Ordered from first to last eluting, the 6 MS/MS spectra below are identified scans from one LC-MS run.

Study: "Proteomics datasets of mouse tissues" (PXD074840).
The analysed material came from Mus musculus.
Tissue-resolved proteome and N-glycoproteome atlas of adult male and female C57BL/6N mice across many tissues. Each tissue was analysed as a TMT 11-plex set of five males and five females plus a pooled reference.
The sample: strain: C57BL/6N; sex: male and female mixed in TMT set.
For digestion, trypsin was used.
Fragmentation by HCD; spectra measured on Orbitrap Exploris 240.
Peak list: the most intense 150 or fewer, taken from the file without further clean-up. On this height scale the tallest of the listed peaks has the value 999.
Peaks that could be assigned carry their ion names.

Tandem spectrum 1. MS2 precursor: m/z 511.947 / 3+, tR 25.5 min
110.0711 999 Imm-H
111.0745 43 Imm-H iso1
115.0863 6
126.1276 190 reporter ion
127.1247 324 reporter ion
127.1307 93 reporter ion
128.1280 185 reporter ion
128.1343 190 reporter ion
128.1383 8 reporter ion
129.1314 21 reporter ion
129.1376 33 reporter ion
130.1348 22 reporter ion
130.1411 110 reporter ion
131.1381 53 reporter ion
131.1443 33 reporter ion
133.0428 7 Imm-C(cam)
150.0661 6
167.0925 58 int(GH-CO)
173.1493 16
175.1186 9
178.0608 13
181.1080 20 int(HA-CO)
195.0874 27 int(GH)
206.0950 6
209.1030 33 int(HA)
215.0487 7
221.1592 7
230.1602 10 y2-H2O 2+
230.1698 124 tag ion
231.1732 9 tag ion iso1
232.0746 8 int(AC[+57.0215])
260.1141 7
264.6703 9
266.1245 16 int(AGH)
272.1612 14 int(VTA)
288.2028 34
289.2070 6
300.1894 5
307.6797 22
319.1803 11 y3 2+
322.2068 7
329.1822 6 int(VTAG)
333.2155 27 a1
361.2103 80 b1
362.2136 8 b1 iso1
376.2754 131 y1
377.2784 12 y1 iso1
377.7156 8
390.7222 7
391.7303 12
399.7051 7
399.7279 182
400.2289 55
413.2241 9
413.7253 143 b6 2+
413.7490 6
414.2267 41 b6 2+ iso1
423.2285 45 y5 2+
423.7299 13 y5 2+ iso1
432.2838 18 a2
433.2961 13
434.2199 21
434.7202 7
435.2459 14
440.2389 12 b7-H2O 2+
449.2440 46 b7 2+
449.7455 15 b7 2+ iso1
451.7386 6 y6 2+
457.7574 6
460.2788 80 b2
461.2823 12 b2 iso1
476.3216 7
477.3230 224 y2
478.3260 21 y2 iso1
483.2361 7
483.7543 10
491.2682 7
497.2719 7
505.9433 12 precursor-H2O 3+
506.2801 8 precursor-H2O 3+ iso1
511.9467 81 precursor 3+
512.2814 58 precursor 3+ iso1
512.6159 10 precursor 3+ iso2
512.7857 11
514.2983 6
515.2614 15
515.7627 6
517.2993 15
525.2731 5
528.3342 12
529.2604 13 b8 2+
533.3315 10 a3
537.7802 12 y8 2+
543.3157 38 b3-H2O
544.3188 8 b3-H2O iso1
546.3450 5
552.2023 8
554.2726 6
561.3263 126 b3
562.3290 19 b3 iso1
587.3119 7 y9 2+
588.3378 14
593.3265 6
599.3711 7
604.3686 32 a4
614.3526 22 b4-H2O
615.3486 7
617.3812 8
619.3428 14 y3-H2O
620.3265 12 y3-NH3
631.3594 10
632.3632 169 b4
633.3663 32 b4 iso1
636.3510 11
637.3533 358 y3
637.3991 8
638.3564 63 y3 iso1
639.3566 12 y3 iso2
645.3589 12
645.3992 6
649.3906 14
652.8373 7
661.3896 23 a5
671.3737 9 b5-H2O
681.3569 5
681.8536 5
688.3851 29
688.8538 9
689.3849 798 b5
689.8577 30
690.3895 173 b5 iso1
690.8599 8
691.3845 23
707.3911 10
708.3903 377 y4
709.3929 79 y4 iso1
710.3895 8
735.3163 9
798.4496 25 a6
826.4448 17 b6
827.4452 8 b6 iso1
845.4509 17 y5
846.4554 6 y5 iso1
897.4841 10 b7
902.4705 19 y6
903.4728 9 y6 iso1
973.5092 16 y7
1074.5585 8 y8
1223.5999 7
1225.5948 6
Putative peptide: [+229.1629]-MVTAGHAC[+57.0215]TK[+229.1629], 99%
Monoisotopic mass: 1532.8209 Da
Cleavages seen: 9 of 9
Protein match: Fructose-bisphosphate aldolase B (Aldob, Q91Y97)
Precursor neutral mass: 1532.819 Da
Peptide ends: one end was not made by the enzyme

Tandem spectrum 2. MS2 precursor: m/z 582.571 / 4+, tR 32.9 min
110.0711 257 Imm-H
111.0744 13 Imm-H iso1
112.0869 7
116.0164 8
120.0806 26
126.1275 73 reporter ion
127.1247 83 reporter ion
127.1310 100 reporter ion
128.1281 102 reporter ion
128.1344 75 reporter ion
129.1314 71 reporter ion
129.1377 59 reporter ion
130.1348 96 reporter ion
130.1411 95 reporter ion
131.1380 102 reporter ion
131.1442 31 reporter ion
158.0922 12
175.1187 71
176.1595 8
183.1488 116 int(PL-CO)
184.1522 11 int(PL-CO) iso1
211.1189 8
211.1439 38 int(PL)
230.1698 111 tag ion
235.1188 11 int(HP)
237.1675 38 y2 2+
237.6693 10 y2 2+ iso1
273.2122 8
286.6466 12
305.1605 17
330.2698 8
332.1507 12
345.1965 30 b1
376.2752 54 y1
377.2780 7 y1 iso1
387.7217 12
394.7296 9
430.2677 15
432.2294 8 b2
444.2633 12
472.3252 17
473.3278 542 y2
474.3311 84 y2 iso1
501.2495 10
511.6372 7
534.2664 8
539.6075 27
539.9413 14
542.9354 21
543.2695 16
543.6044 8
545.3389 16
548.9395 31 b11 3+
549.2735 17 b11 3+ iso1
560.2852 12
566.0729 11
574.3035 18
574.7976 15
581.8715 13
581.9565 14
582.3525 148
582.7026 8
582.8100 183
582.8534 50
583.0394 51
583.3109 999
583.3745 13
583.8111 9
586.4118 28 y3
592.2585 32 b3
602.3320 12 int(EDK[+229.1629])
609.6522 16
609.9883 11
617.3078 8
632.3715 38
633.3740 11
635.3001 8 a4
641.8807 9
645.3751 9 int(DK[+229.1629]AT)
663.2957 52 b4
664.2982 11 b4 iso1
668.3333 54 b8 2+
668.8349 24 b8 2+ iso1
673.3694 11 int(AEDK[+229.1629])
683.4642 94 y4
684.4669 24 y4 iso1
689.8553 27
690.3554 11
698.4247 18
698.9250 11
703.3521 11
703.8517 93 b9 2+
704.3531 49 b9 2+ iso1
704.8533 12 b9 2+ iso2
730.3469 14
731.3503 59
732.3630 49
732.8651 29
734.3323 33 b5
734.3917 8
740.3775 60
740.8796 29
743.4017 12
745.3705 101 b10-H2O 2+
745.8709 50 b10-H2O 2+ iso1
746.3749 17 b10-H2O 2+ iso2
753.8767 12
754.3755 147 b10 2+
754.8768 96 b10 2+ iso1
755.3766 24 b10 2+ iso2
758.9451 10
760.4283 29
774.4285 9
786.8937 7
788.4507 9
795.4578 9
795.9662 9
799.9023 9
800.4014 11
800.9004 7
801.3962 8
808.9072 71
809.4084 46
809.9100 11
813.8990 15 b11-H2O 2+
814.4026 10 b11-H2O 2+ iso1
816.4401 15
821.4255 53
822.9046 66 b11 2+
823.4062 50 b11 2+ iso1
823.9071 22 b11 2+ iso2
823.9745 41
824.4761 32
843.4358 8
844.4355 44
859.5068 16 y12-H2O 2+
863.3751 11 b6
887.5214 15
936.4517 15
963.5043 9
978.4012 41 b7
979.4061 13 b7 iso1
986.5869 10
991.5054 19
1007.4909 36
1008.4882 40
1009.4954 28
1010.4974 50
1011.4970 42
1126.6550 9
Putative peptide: [+229.1629]-N[+0.9840]SC[+57.0215]AAEDK[+229.1629]ATHPLPK[+229.1629], 99%
Monoisotopic mass: 2326.2560 Da
Cleavages seen: 14 of 14
Protein match: Glycine amidinotransferase, mitochondrial (Gatm, Q9D964)
Precursor neutral mass: 2326.255 Da

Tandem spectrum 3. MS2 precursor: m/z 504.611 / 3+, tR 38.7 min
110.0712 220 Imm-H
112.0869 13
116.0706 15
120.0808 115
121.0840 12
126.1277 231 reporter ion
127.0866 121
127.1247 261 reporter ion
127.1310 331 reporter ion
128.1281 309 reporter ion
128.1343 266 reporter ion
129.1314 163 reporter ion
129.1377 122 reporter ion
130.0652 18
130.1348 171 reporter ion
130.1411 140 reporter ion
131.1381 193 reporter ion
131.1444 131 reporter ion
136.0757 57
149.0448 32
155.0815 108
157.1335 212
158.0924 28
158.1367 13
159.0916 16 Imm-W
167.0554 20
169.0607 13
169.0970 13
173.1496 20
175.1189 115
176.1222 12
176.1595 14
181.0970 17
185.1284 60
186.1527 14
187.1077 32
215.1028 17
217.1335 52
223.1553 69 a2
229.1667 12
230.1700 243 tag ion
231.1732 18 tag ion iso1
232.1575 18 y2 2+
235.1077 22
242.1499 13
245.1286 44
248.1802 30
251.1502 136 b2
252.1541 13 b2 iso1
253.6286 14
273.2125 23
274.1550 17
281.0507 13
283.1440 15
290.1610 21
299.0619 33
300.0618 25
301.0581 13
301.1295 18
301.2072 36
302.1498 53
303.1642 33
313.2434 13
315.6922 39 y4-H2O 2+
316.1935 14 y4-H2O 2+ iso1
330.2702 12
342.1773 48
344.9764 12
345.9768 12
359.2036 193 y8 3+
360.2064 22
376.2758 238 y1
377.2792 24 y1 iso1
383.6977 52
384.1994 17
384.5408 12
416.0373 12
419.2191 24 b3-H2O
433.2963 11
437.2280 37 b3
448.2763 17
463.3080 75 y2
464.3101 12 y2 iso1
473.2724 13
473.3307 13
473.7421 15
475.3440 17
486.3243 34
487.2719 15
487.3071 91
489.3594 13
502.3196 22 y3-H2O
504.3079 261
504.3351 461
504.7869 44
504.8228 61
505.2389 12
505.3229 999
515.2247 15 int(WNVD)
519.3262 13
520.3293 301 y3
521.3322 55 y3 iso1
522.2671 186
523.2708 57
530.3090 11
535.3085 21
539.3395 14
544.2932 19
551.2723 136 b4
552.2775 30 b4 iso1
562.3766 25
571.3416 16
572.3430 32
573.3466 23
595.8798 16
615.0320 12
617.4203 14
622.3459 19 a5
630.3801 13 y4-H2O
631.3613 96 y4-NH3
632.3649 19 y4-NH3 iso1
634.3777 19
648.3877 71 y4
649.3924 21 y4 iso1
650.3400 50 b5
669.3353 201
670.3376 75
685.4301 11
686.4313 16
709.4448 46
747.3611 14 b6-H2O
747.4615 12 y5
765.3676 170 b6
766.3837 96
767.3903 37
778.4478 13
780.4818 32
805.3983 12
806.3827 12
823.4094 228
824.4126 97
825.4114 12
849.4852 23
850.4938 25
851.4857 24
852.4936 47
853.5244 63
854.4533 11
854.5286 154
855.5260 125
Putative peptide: HLWNVDVQGSK[+229.1629], 99%
Monoisotopic mass: 1510.8095 Da
Cleavages seen: 9 of 10
Protein match: Argininosuccinate lyase (Asl, Q91YI0)
Precursor neutral mass: 1510.811 Da

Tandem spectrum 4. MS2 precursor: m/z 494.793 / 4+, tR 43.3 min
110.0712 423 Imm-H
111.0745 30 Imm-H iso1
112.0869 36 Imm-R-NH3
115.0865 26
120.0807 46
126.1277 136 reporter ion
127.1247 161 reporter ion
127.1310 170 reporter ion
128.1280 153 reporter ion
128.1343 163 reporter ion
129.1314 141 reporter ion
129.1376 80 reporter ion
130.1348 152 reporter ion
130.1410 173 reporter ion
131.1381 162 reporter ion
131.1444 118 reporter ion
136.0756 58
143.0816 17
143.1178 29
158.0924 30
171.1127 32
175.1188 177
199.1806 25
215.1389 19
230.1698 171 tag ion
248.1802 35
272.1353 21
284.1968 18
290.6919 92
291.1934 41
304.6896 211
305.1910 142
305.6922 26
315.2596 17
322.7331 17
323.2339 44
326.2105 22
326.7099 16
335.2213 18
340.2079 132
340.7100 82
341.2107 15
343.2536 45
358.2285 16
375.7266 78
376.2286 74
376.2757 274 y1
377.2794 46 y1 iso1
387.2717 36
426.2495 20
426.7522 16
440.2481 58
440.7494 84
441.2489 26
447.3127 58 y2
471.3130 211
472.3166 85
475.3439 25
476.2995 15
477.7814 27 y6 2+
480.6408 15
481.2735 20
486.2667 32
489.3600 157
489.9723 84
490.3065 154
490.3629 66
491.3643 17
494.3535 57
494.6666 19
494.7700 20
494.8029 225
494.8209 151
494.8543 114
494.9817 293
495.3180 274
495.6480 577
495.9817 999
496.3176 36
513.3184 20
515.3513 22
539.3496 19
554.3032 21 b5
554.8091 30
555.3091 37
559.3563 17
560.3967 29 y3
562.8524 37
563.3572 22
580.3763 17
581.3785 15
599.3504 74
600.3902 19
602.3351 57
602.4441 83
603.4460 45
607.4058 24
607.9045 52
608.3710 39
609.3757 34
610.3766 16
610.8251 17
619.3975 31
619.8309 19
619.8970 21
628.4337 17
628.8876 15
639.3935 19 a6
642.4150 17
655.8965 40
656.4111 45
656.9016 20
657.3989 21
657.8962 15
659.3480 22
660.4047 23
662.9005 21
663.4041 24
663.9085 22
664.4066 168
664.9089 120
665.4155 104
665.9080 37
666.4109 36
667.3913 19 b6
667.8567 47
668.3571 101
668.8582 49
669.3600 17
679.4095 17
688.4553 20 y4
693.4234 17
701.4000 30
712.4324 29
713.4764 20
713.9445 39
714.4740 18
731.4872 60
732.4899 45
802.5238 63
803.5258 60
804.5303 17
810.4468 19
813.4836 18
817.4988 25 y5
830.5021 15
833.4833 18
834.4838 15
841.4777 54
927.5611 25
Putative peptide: VNRPSLLEIHEQLAK[+229.1629], 95%
Monoisotopic mass: 1975.1417 Da
Cleavages seen: 8 of 14
Protein match: Solute carrier family 12 member 1 (Slc12a1, P55014)
Precursor neutral mass: 1975.143 Da

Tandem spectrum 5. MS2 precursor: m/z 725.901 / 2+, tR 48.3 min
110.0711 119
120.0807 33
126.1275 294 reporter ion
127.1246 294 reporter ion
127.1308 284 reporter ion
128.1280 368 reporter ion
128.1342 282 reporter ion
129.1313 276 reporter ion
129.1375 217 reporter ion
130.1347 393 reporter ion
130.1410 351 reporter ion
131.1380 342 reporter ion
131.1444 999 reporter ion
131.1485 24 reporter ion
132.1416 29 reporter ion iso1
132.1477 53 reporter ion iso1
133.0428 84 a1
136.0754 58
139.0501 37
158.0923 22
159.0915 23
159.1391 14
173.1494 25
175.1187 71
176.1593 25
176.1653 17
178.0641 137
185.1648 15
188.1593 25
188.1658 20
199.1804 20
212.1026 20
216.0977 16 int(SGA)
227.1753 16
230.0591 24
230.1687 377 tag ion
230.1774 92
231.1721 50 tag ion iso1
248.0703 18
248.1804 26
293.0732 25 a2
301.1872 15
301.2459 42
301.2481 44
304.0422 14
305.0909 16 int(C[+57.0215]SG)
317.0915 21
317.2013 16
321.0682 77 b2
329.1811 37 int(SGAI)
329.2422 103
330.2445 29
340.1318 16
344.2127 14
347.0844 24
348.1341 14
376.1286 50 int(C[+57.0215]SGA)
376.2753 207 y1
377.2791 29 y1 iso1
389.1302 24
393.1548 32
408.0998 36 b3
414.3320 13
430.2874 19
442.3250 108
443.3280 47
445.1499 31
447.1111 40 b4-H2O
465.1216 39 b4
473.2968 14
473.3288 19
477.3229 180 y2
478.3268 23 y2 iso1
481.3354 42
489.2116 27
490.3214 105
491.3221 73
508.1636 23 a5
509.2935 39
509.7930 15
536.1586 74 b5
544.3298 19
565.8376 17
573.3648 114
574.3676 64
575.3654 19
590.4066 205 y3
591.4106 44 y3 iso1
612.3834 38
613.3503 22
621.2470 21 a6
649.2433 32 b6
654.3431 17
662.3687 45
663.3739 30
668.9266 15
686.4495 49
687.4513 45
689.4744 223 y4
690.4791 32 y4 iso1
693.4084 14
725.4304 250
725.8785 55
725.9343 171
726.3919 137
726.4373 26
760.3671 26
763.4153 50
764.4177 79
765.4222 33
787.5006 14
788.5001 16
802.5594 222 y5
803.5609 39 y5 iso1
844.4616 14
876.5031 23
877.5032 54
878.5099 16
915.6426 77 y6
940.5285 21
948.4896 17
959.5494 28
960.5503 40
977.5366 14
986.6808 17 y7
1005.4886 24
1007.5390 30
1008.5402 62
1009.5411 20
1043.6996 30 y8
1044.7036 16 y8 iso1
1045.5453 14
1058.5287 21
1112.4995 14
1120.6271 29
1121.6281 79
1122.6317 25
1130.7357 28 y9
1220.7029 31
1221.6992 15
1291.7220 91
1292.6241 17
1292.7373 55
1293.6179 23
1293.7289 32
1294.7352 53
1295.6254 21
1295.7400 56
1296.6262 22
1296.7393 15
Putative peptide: C[+57.0215]C[+57.0215]SGAIIVLTK[+229.1629], 99%
Monoisotopic mass: 1449.7886 Da
Cleavages seen: 9 of 10
Protein match: Pyruvate kinase PKM (Pkm, P52480)
Precursor neutral mass: 1449.787 Da

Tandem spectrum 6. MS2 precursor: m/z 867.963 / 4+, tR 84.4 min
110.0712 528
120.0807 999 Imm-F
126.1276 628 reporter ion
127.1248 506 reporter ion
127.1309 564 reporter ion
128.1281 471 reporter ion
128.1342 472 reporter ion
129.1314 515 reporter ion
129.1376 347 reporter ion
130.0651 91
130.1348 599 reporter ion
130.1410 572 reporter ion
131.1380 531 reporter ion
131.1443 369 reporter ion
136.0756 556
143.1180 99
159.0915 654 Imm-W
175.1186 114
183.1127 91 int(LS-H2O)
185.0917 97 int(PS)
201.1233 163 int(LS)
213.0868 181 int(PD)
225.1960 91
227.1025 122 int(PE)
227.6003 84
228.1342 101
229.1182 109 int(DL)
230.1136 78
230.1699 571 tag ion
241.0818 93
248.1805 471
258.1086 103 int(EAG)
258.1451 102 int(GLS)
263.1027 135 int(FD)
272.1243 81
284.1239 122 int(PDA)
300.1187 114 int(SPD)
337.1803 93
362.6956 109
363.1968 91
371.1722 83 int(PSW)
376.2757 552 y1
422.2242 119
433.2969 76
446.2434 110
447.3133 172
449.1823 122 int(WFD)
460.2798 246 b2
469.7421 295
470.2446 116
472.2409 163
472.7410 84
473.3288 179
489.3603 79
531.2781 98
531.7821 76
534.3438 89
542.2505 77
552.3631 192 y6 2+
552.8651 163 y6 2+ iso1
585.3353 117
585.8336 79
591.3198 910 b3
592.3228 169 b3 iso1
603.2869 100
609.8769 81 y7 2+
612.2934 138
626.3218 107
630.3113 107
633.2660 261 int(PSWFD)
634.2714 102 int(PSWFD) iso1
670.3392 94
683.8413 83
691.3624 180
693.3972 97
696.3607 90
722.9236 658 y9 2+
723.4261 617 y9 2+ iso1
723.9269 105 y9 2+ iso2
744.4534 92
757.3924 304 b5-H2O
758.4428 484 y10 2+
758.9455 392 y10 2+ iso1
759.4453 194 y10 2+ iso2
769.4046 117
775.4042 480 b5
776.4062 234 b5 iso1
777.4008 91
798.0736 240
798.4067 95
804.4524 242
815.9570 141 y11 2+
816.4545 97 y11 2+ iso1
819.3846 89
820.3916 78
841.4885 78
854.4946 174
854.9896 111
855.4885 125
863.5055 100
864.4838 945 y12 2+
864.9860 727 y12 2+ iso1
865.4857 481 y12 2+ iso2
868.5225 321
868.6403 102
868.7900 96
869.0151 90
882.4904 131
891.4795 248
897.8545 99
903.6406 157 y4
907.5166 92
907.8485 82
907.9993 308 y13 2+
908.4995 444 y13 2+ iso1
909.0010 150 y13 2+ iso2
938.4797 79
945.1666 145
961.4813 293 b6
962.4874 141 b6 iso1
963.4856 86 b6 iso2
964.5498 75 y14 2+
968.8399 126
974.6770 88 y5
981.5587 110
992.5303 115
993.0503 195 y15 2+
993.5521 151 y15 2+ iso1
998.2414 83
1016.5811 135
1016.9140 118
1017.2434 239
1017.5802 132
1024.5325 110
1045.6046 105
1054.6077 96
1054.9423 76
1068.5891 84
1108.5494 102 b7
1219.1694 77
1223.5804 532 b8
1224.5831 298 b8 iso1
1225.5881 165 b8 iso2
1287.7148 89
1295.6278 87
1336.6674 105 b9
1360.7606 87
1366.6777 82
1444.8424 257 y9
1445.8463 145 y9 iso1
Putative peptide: [+229.1629]-MVMPSWFDLM[+15.9949]GLSPDAPEDEAGIK[+229.1629]K[+229.1629] isolated at M+1, 90%
Monoisotopic mass: 3466.7795 Da
Cleavages seen: 19 of 24
Protein match: Acyl-protein thioesterase 2 (Lypla2, Q9WTL7)
Precursor neutral mass: 3467.823 Da (M+1 peak)